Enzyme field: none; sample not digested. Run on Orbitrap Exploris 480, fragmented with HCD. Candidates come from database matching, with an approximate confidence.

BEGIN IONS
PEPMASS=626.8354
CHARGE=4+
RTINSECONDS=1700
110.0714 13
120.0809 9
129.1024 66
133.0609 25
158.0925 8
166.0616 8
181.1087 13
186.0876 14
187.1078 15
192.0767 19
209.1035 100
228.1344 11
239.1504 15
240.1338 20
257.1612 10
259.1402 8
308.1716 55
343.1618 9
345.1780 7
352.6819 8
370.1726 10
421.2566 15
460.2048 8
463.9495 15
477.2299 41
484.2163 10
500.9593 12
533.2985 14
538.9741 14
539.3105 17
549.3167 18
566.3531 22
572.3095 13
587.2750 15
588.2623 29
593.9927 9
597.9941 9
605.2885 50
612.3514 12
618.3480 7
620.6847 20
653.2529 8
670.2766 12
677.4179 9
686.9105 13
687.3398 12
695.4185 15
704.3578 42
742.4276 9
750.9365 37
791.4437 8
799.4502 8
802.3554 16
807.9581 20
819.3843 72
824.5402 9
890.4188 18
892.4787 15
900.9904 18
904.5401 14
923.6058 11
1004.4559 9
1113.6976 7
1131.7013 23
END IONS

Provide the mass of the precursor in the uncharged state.
2503.312 Da, calculated as (m/z − 1.00728) × 4.

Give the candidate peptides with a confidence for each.
AHVLQKNLKVPSGQNADVQKTDN
Probability correct: 99%

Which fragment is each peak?
mz,ion
110.0714,imm H
133.0609,y1
158.0925,internal GQ-CO
181.1087,a2
186.0876,internal GQ
209.1035,b2
228.1344,internal NL
257.1612,internal QK
308.1716,b3
343.1618,internal DVQ
345.1780,internal KTD
352.6819,y6++
370.1726,internal PSGQ
421.2566,b4
460.2048,y4-NH3
477.2299,y4
484.2163,internal PSGQN
500.9593,b14+++
538.9741,b15+++
539.3105,b15+++ isotope
549.3167,b5
566.3531,b10++
587.2750,y5-H2O
588.2623,y5-NH3
605.2885,y5
686.9105,b13++
704.3578,y6
742.4276,b14-NH3++
750.9365,b14++
799.4502,b15-NH3++
802.3554,y7-NH3
807.9581,b15++
819.3843,y7
890.4188,y8
892.4787,b17-NH3++
900.9904,b17++
904.5401,b8
1004.4559,y9
1113.6976,b10-H2O
1131.7013,b10

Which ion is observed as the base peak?
m/z 209.1035: b2, the first 2 residues (AH), charge 1+.

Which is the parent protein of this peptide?
N-alpha-acetyltransferase 50 (NAA50, Q9GZZ1, Homo sapiens), residues 147 to 169.